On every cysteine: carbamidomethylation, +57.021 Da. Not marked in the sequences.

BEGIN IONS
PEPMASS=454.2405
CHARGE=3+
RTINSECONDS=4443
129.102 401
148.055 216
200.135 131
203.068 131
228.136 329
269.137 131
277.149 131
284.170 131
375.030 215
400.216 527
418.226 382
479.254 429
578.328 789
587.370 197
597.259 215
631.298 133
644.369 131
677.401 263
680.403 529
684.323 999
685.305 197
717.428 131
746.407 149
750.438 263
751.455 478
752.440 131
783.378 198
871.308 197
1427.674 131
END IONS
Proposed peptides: {"HDLIVVSMQYR": "good, 90%"}
PTMs: none
Chemical formula: C60H97N17O17S
Theoretical neutral mass: 1359.6969 Da
Error: +2.0 ppm
Matched intensity: 34%
Bond coverage: 3 of 10
Protein: Carboxylic ester hydrolase (D915_001711, A0A4E0RPG5)
Species: Fasciola hepatica
Precursor neutral mass: 1359.700 Da
Order not shown by the fragments: H1-I4, S7-R11
Peaks accounted for:
684.323  y5
783.378  y6
479.254  b4
578.328  b5
677.401  b6
746.407  b7-H2O

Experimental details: Taxonomy: Fasciola hepatica. The enzyme used for digestion was trypsin.